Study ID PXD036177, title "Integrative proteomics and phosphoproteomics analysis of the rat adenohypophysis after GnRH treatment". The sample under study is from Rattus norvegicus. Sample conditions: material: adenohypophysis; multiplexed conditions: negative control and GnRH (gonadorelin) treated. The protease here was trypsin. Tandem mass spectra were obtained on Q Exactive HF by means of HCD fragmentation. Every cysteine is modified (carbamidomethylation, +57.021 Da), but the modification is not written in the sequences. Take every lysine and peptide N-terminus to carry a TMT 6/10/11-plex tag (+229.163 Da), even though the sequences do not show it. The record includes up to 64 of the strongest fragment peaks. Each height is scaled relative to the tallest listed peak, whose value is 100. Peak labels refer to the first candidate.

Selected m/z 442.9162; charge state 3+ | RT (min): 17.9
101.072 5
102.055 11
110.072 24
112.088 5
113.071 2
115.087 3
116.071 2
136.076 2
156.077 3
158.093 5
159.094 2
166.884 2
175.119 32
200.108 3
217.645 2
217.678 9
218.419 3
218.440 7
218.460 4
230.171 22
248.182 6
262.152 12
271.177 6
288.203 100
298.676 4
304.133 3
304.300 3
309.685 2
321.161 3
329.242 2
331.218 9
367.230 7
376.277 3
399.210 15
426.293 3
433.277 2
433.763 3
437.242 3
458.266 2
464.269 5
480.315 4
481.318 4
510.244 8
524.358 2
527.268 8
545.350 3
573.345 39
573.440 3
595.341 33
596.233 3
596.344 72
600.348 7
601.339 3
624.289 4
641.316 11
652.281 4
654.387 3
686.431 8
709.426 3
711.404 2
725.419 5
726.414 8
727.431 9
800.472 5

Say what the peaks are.
y1 at 175.119, y2 at 262.152, y3 at 399.210, y3++ at 200.108, y4 at 527.268, y5 at 641.316, y5++ at 321.161, b1 at 331.218, b3 at 573.345, b4 at 686.431, b5 at 800.472, y1-NH3 at 158.093, y4-NH3 at 510.244, y5-NH3 at 624.289, b2-H2O at 426.293, a3 at 545.350, p-NH3+++ at 437.242, imm(Q) at 101.072, imm(E) at 102.055, imm(H) at 110.072, imm(R-NH3) at 112.088, whole tag at 230.171

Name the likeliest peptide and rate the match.
  TLELNQHSR [0.99]